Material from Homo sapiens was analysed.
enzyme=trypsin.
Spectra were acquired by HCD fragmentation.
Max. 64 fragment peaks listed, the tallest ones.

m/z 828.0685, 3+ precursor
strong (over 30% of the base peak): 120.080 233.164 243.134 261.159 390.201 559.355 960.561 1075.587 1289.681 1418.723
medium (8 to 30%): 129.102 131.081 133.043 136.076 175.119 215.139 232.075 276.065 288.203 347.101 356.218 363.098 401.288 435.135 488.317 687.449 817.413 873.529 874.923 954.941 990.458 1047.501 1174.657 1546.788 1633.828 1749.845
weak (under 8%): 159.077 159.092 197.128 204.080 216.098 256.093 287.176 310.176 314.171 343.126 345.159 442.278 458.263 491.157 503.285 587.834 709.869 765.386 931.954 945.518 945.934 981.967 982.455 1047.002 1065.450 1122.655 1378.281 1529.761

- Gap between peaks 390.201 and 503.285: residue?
  Measured gap 113.084 versus residue mass 113.084: a match to leucine or isoleucine (L/I).

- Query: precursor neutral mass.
  2481.184 Da [(m/z − 1.00728) × 3].

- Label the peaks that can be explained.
    175.119 y1 +R
  288.203 y2 +L
  401.288 y3 +L
  488.317 y4 +S
  559.355 y5 +A
  687.449 y6 +K
  873.529 y7 +W
  960.561 y8 +S
  1075.587 y9 +D
  1174.657 y10 +V
  587.834 y10(2+)
  1289.681 y11 +D
  1418.723 y12 +E
  709.869 y12(2+)
  1546.788 y13 +Q
  1633.828 y14 +S
  817.413 y14(2+)
  874.923 y15(2+) +D
  954.941 y16(2+) +C[Carbamidomethyl]
  990.458 y17(2+) +A
  1047.002 y18(2+) +L
  261.159 b2 +FL
  390.201 b3 +E
  503.285 b4 +L
  1529.761 y13-NH3
  765.386 y13-NH3(2+)
  945.934 y16-H2O(2+)
  233.164 a2
  131.081 int. AS-CO
  159.077 int. AS
  204.080 int. AC[Carbamidomethyl]-CO
  215.139 int. LE-CO
  216.098 int. SQ
  232.075 int. AC[Carbamidomethyl]
  243.134 int. LE
  276.065 int. C[Carbamidomethyl]D
  314.171 int. ELA
  345.159 int. LAC[Carbamidomethyl]
  347.101 int. AC[Carbamidomethyl]D
  356.218 int. LEL
  363.098 int. C[Carbamidomethyl]DS
  491.157 int. C[Carbamidomethyl]DSQ
  120.080 Imm-F
  133.043 Imm-C(cam)
  159.092 Imm-W
  1047.501 y18(2+) isotope

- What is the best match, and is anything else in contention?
  1. FLELAC[Carbamidomethyl]DSQEDVDSWKASLLR - confident, 99%

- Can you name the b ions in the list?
  b2, b3 and b4.

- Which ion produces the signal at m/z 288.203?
  m/z 288.203: y2, the last 2 residues (LR), charge 1+.